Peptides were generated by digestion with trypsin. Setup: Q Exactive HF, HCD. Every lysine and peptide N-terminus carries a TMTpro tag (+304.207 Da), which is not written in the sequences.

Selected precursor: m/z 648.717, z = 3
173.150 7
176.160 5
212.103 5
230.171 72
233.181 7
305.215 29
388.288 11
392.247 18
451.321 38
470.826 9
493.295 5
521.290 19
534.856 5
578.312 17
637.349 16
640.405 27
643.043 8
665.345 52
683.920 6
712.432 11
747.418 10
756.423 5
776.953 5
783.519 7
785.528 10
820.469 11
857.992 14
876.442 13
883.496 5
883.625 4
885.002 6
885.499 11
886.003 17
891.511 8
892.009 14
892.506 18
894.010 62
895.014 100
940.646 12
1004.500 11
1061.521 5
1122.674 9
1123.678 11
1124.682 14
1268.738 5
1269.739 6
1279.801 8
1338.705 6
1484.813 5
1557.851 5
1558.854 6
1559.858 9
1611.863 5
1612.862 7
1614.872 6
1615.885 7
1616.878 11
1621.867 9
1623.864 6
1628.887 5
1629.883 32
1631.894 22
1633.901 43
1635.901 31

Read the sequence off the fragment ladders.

Precursor at m/z 648.717 and 3+, hence neutral mass 1943.129 Da.

y series, C-terminal end first, starting from the mass of water plus a proton (19.018):
y1 451.321: +432.303 = K(+304.21)
y2 883.625: +432.304 = K(+304.21)
y3 940.646: +57.021 = G
y 1279.801: +339.155 = an unread stretch
Going from the last y ion to the whole peptide (MH+): 664.34 = an unread stretch

Stepping through the b ions from the N-terminus, beginning from a proton (1.007):
b1 392.247: +391.240 = S with the terminal +304.21
b2 521.290: +129.043 = E
b3 578.312: +57.022 = G
b4 665.345: +87.033 = S
b6 876.442: +211.097 = possibly N + P (order not shown)
b7 1004.500: +128.058 = Q
b8 1061.521: +57.021 = G
Delta (MH+ - H2O - last b): 864.60 = a gap consistent with K(+304.21) + K(+304.21)

So far the sequence reads SEGS(211.097 Da)QGKK, with masses in place of the unread parts.

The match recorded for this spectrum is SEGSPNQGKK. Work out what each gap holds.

PN weighs 211.096, for the gap of 211.097.
The peptide's calculated mass is 1943.126 Da.

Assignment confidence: 99%
Interpreted peaks: intact tag = 305.215, b1 = 392.247, y1 = 451.321, y3²⁺ = 470.826, a2 = 493.295, b2 = 521.290, y4²⁺ = 534.856, b3 = 578.312, a4 = 637.349, y6²⁺ = 640.405, parent-NH3³⁺ = 643.043, b4 = 665.345, y7²⁺ = 683.920, y8²⁺ = 712.432, b9²⁺ = 747.418, y9²⁺ = 776.953, b6 = 876.442, y2 = 883.625, y3 = 940.646, b7 = 1004.500, b8 = 1061.521, y6 = 1279.801